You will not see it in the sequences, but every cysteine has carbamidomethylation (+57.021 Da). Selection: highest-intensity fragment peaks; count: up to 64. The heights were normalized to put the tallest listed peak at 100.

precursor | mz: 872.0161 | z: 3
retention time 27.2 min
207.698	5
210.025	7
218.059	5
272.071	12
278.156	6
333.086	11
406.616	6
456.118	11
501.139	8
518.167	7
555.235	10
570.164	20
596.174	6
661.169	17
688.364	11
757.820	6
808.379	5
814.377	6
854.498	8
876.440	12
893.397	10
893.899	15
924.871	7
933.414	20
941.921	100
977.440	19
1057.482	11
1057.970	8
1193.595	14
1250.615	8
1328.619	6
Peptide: [Gln->pyro-Glu]-QCDNCAPGTLMASHFDRDYCGR
ID confidence: 90%
Modified residues: cyclisation to pyroglutamate on the N-terminus; Molecular formula: C105H156N34O37S4; Theoretical neutral mass: 2613.0253 Da; Mass error: +0.4 ppm; Matched intensity: 56%; Cleavages seen: 7 of 21; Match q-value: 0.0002; Observed mass: 2613.026 Da
Annotated peaks: [(941.921, "y16++"), (933.414, "y16-NH3++"), (977.440, "y17++"), (661.169, "b5"), (893.899, "y15++ iso1"), (272.071, "b2"), (893.397, "y15++"), (555.235, "y4"), (501.139, "b4"), (757.820, "y12++"), (218.059, "internal CG")]

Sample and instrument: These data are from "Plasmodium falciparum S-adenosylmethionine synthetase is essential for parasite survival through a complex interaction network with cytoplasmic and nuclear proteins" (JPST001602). Conditions of this sample: organism: Plasmodium falciparum; strain: NF54; extract: streptavidin pull-down of biotinylated proteins; method: nanoLC-MS/MS Orbitrap Exploris 480 DDA positive mode. Enzymatic digestion was performed using trypsin. The fragmentation method was HCD.